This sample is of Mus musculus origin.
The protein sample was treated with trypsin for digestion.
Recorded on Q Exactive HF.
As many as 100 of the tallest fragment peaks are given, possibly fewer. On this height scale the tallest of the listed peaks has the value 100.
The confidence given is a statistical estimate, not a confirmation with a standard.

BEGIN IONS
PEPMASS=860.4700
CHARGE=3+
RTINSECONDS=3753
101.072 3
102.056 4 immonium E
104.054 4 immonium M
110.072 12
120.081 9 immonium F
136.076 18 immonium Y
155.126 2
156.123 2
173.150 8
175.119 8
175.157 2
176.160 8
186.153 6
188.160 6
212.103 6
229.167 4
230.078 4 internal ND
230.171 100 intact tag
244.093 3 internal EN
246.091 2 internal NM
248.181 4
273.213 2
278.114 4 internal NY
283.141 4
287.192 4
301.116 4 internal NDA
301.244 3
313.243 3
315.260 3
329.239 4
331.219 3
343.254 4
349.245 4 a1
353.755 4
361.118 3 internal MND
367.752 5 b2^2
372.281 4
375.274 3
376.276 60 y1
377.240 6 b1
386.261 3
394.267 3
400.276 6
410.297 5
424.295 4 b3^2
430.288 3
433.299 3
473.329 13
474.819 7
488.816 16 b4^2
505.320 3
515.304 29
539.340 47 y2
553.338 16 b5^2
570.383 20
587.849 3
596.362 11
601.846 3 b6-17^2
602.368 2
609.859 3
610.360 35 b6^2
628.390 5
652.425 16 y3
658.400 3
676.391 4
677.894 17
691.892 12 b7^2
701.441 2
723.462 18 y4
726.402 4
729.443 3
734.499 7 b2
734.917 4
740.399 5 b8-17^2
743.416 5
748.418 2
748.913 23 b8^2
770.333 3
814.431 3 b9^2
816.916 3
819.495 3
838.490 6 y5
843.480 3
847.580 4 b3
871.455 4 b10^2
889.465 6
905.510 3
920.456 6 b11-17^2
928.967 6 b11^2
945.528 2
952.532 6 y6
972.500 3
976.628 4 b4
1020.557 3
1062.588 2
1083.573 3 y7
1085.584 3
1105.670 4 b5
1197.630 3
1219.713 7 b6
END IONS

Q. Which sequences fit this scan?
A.
#1 [+229.1629]-FK[+229.1629]LEENYNMNDALYK[+229.1629]	99%

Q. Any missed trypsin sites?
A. n = 1; after K2.

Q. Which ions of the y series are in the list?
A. y1, y2, y3, y4, y5, y6 and y7.

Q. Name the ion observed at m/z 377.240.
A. Identity of m/z 377.240: b1 - the first residue (F), charge 1+.